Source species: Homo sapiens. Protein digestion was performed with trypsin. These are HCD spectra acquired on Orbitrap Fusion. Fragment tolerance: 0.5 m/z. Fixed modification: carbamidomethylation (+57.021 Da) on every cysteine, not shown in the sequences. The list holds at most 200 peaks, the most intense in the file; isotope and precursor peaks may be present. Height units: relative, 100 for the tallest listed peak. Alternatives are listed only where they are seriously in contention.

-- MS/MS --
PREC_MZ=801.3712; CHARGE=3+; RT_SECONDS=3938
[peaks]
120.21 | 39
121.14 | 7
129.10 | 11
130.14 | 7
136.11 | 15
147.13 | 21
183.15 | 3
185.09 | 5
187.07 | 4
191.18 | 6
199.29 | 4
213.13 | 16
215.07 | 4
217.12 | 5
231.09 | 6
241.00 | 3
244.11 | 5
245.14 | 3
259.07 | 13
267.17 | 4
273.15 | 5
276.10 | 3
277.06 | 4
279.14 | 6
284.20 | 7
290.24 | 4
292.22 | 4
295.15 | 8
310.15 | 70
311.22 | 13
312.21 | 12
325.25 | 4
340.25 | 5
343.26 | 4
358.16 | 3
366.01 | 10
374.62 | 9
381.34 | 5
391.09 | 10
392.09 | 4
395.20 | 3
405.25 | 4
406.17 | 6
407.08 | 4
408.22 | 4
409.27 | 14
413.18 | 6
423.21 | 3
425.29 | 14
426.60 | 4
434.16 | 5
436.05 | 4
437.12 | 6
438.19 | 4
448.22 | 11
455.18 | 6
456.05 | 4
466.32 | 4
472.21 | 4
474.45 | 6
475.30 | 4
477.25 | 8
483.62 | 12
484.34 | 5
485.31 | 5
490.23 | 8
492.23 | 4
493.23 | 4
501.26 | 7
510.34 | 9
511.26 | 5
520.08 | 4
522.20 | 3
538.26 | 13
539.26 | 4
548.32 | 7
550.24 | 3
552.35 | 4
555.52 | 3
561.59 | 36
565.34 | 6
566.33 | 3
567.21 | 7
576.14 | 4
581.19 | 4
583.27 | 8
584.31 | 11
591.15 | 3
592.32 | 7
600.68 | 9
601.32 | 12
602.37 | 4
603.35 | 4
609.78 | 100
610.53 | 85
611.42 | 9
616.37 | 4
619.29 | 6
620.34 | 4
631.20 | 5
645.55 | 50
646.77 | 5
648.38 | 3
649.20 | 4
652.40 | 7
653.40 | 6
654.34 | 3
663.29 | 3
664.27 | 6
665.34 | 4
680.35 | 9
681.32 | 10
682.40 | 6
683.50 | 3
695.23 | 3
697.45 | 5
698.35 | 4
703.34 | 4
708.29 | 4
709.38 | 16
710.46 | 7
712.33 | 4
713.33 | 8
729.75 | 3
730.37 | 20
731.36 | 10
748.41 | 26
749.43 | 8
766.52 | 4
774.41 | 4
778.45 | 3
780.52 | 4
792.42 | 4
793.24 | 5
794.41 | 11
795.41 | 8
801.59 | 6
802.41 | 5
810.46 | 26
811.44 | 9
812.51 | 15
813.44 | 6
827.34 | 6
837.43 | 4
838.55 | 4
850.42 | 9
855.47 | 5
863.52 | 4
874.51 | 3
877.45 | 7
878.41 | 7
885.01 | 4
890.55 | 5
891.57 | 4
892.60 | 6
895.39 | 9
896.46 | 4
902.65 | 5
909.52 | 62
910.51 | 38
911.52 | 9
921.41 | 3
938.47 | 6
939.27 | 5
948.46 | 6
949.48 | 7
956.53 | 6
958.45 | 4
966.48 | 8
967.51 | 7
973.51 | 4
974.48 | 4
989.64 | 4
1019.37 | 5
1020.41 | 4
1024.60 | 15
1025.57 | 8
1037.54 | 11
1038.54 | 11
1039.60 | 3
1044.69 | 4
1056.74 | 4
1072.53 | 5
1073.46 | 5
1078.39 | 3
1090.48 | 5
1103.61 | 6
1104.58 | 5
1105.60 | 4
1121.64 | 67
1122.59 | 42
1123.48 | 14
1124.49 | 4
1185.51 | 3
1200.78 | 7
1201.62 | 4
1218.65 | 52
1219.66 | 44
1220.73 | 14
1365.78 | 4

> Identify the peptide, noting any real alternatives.
EEVDQM[+15.9949]FAAFPPDVTGNLDYK (99%)

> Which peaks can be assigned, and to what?
147.13: y1
310.15: y2
425.29: y3
213.13: y3 2+
538.26: y4
652.40: y5
709.38: y6
810.46: y7
909.52: y8
1024.60: y9
1121.64: y10
561.59: y10 2+
1218.65: y11
609.78: y11 2+
1365.78: y12
259.07: b2
358.16: b3
601.32: b5
748.41: b6
895.39: b7
448.22: b7 2+
966.48: b8
1037.54: b9
129.10: y1-H2O
583.27: b5-H2O
730.37: b6-H2O
120.21: immonium F
136.11: immonium Y
539.26: y4 iso1
602.37: b5 iso1
710.46: y6 iso1
731.36: b6-H2O iso1
749.43: b6 iso1
811.44: y7 iso1
896.46: b7 iso1
910.51: y8 iso1
1025.57: y9 iso1
1122.59: y10 iso1
1219.66: y11 iso1

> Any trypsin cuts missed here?
None.